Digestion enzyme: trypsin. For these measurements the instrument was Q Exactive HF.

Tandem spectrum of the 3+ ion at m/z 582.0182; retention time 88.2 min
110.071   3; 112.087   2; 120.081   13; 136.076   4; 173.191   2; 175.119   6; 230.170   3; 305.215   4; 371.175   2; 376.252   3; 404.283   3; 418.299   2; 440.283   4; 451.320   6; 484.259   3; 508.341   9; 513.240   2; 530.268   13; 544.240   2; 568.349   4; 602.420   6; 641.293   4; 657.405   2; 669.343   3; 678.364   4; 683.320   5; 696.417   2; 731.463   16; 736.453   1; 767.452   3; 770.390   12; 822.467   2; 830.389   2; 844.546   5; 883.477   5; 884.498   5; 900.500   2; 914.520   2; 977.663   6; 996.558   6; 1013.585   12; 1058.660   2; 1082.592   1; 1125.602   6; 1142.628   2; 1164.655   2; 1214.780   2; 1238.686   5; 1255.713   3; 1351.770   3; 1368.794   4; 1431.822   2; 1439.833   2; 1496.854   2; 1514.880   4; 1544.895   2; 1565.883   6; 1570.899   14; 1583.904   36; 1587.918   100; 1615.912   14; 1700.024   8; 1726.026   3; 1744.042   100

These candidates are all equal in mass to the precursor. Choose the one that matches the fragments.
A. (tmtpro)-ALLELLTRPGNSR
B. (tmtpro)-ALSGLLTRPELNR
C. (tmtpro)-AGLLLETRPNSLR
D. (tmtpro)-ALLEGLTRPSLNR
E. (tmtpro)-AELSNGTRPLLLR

Answer: A

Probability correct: 99%
Peaks accounted for:
| m/z | ion |
|---|---|
| 112.087 | immonium R-NH3 |
| 175.119 | y1 |
| 305.215 | tag ion |
| 376.252 | b1 |
| 513.240 | y5-NH3 |
| 530.268 | y5 |
| 602.420 | b3 |
| 669.343 | y6-NH3 |
| 731.463 | b4 |
| 770.390 | y7-NH3 |
| 844.546 | b5 |
| 883.477 | y8-NH3 |
| 900.500 | y8 |
| 996.558 | y9-NH3 |
| 1013.585 | y9 |
| 1125.602 | y10-NH3 |
| 1142.628 | y10 |
| 1214.780 | b8 |
| 1238.686 | y11-NH3 |
| 1255.713 | y11 |
| 1351.770 | y12-NH3 |
| 1368.794 | y12 |
| 1744.042 | precursor |